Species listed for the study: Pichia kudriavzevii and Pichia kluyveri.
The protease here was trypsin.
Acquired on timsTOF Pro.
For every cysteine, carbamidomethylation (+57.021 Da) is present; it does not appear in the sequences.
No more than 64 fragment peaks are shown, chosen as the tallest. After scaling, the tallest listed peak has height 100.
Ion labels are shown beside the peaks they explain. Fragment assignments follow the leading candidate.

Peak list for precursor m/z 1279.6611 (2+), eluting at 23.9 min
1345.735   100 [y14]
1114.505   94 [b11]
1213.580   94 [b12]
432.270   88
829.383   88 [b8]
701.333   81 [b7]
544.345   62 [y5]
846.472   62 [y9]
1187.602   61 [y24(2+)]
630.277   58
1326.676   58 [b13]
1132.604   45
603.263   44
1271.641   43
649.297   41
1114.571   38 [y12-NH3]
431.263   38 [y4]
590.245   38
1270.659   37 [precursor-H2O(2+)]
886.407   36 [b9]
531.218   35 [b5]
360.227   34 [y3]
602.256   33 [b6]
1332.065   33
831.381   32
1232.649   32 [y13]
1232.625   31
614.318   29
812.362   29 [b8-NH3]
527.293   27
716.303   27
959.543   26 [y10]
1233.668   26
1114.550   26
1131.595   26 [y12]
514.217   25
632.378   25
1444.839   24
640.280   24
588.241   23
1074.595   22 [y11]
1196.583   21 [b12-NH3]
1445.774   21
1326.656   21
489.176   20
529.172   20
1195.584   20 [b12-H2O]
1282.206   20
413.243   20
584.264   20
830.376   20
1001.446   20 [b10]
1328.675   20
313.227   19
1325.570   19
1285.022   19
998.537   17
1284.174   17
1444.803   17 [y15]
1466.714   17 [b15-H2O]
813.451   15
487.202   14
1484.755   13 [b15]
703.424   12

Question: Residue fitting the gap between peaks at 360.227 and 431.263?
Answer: The distance between the peaks is 71.036, which fits the residue mass of alanine (A), 71.037.

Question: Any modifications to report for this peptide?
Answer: None to report.

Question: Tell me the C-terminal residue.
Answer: K = lysine.

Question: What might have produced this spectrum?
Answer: IAGCEAVQGDIVITGDLGSASIANVK (prob. 99%)

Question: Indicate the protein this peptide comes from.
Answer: Pst1 protein (DAPK24_026430, A0AAV5R3F3, Pichia kluyveri), residues 61 to 86.